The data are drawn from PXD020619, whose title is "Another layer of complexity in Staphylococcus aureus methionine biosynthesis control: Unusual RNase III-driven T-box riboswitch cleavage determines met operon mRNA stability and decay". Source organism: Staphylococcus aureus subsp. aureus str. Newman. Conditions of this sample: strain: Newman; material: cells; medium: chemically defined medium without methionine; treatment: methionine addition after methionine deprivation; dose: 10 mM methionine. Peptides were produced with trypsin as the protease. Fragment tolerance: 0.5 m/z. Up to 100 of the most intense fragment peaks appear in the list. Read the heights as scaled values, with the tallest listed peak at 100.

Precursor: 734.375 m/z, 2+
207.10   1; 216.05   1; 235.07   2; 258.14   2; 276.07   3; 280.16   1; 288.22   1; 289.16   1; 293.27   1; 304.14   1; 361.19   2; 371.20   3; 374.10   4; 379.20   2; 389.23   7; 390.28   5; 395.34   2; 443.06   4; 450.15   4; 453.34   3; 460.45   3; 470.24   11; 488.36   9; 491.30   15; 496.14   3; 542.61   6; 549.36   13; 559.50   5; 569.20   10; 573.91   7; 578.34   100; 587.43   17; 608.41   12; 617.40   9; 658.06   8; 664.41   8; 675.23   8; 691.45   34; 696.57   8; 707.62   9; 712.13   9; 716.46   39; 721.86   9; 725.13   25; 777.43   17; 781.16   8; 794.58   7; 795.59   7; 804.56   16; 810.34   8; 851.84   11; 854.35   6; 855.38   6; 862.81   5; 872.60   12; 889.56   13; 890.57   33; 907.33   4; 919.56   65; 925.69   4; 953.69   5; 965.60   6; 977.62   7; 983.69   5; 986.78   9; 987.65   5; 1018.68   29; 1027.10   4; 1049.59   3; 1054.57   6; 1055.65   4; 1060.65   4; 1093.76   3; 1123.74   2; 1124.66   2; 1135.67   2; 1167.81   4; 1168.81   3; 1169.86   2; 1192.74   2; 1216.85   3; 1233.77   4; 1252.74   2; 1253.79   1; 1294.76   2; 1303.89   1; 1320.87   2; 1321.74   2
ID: FSSQVDLISTNTR
Posterior probability: 99%
Modified residues: none
Chemical formula: C62H102N18O23
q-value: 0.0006
Peak annotations: 390.28 -> y3; 491.30 -> y4; 578.34 -> y5; 691.45 -> y6; 804.56 -> y7; 919.56 -> y8; 460.45 -> y8 2+; 1018.68 -> y9; 573.91 -> y10 2+; 1233.77 -> y11; 617.40 -> y11 2+; 1320.87 -> y12; 450.15 -> b4; 549.36 -> b5; 664.41 -> b6; 777.43 -> b7; 890.57 -> b8; 977.62 -> b9; 1192.74 -> b11; 608.41 -> y11-H2O 2+; 872.60 -> b8-H2O; 1060.65 -> b10-H2O; 1321.74 -> y12 13C